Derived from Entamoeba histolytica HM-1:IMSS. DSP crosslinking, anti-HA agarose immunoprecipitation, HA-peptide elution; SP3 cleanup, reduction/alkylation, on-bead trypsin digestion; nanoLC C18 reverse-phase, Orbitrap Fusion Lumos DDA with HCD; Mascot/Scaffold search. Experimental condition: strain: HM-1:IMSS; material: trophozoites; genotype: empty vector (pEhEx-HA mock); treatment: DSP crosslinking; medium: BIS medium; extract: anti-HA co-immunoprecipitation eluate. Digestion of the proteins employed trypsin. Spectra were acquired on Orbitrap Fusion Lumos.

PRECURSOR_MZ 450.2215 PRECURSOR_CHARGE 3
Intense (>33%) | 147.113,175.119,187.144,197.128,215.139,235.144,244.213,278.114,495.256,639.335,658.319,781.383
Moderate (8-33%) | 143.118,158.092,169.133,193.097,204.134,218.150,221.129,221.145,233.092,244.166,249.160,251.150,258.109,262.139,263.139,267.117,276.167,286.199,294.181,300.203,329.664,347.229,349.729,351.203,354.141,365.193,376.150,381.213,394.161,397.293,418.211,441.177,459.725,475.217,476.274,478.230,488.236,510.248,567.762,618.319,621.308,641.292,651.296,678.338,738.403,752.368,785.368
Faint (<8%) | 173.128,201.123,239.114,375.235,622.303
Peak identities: 175.12 -> y1+ | 276.17 -> y2+ | 618.32 -> y5+ | 781.38 -> y6+ | 459.73 -> y7++ | 510.25 -> y8++ | 567.76 -> y9++ | 215.14 -> b2+ | 158.09 -> y1-NH3+ | 197.13 -> b2-H2O+ | 187.14 -> a2+ | 354.14 -> DTH internal
What it could be: {"TIDTHYNVETR": 0.98}
Modified residues: none; Chemical formula: C57H89N17O21; Theoretical neutral mass: 1347.6419 Da; Precursor error: +0.6 ppm; Matched intensity: 33%; Bonds covered: 7 of 10; Organism: Entamoeba histolytica; Precursor neutral mass: 1347.643 Da; Residues whose order the peaks leave open: T1-I2, N7-E9